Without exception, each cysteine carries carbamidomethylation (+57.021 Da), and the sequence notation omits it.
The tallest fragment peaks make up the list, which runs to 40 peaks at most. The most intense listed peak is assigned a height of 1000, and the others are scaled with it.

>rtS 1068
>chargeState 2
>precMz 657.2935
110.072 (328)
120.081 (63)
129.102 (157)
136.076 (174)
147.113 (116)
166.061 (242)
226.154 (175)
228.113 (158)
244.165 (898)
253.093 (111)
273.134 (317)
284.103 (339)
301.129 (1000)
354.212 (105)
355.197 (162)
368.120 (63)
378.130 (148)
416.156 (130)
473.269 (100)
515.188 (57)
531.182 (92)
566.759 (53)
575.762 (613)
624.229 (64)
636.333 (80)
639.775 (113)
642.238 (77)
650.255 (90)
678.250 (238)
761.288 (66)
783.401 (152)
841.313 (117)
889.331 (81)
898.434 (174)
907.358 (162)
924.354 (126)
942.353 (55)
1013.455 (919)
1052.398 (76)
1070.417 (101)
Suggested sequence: YHDDFYTQPK
Match confidence: near certain
Other candidates: none close
Mods: none | Calculated monoisotopic mass: 1312.5724 Da | Precursor error: +0.0 ppm | Share of listed intensity explained: 83% | Bond coverage: 9 of 9 | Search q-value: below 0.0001 | Protein match: Mannan endo-1,4-beta-mannosidase A (SMACR_08144, A0A8S8ZGC8) | Precursor neutral mass: 1312.572 Da | Order not fixed by the main ion series: none
Labelled peaks: 110.07: immonium H; 120.08: immonium F; 129.10: y_1-H2O; 136.08: immonium Y; 147.11: y_1; 226.15: y_2-H2O; 244.17: y_2; 253.09: int(HD); 273.13: a_2; 301.13: b_2; 354.21: y_3-H2O; 355.20: y_3-NH3; 368.12: int(HDD); 378.13: int(DDF); 416.16: b_3; 473.27: y_4; 515.19: int(HDDF); 531.18: b_4; 566.76: y_9-H2O(2+); 575.76: y_9(2+); 636.33: y_5; 650.26: a_5; 678.25: b_5; 783.40: y_6; 841.31: b_6; 898.43: y_7; 924.35: b_7-H2O; 942.35: b_7; 1013.46: y_8; 1070.42: b_8

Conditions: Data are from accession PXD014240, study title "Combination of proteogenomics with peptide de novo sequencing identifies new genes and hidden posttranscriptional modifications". The sample material stems from Sordaria macrospora. Recorded for this sample: strain: R19027 (wild type); genotype: wild type; genome: PRJNA391581; material: mycelium; time: 7 days; medium: BMM liquid medium; method: trypsin digestion, pH 8. Cleavage enzyme: trypsin.